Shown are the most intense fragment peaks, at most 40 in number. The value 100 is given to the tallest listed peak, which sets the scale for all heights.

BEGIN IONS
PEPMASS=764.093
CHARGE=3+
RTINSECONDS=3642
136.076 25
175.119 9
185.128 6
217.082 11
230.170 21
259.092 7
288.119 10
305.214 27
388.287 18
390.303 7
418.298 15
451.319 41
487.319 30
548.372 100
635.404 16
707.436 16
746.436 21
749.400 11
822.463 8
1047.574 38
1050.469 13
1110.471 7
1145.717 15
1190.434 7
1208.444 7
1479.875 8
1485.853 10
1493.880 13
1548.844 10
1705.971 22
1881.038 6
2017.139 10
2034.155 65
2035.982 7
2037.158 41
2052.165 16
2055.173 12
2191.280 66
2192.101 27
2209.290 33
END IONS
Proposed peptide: [+304.2071]-IS[+79.9663]PEK[+304.2071]PQDQQK[+304.2071] (99%)
Formula: C79[13C]21H168N19[15N]6O32P; Explained intensity: 29%; Bond coverage: 7 of 10; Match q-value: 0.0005; Order not fixed by the main ion series: P3-E4, P6-Q7
Marked peaks: 451.319: y1, 1047.574: y6, 487.319: b2-H3PO4, 305.214: whole tag, 1705.971: y9, 707.436: y3, 1145.717: b5-H3PO4, 418.298: b1, 1485.853: b8-H3PO4, 822.463: y4, 1479.875: y7, 390.303: a1

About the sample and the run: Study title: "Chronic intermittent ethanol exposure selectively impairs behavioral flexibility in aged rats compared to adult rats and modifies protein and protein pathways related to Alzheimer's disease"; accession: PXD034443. Species of origin: Rattus norvegicus. Sample details: material: hippocampus; time: young adult (8 weeks old at start); extract: phosphopeptide enrichment; tmt mix: ethanol gavage and water gavage rats; fraction: 3. Enzymatic digestion was performed using trypsin. Tandem mass spectra were obtained on Q Exactive HF.